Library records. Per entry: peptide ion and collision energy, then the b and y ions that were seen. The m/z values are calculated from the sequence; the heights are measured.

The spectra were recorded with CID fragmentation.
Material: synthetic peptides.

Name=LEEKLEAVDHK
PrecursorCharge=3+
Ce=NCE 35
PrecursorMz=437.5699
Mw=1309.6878
#M/Z	I(rel)	ion
147.113	0.01	y(1)
243.134	0.29	b(2)
249.637	0.02	y(4)++
284.172	0.21	y(2)
285.156	0.10	y(5)++
372.177	0.06	b(3)
399.199	0.07	y(3)
406.219	0.02	y(7)++
407.221	0.06	b(7)++
456.755	0.02	b(8)++
470.267	0.04	y(8)++
498.267	0.05	y(4)
500.271	0.03	b(4)
514.269	0.28	b(9)++
534.788	1.00	y(9)++
569.304	0.09	y(5)
582.798	0.06	b(10)++
599.309	0.25	y(10)++
613.356	0.02	b(5)
698.347	0.02	y(6)
742.398	0.05	b(6)
811.431	0.02	y(7)
813.435	0.05	b(7)

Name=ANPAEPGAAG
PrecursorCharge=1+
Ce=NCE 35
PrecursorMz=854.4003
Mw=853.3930
#M/Z	I(rel)	ion
372.188	1.00	y(5)
483.220	0.11	b(5)
501.230	0.06	y(6)
637.294	0.03	b(7)
669.320	0.55	y(8)
708.331	0.48	b(8)
779.368	0.84	b(9)

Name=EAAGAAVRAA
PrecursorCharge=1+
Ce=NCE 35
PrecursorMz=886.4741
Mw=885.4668
#M/Z	I(rel)	ion
272.124	0.02	b(3)
400.183	0.03	b(5)
416.262	0.02	y(4)
471.220	0.06	b(6)
487.299	0.02	y(5)
558.336	0.04	y(6)
570.288	0.06	b(7)
615.357	0.06	y(7)
686.394	0.09	y(8)
726.389	0.53	b(8)
757.432	1.00	y(9)
797.426	0.25	b(9)

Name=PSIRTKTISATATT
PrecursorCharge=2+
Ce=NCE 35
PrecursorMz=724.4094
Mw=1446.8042
#M/Z	I(rel)	ion
221.113	0.01	y(2)
298.176	0.01	b(3)
393.198	0.03	y(4)
447.251	0.02	y(9)++
454.277	0.06	b(4)
464.235	0.03	y(5)
492.795	0.02	b(9)++
528.314	0.17	b(10)++
551.267	0.05	y(6)
555.325	0.05	b(5)
575.825	0.04	y(11)++
578.838	0.29	b(11)++
614.356	0.54	b(12)++
632.367	0.05	y(12)++
664.351	1.00	y(7)
664.880	0.53	b(13)++
675.883	0.07	y(13)++
683.420	0.20	b(6)
765.399	0.04	y(8)
784.468	0.07	b(7)
893.494	0.02	y(9)
897.552	0.34	b(8)
984.584	0.08	b(9)
994.542	0.02	y(10)
1055.621	0.17	b(10)
1150.643	0.01	y(11)
1156.668	0.07	b(11)
1227.706	0.07	b(12)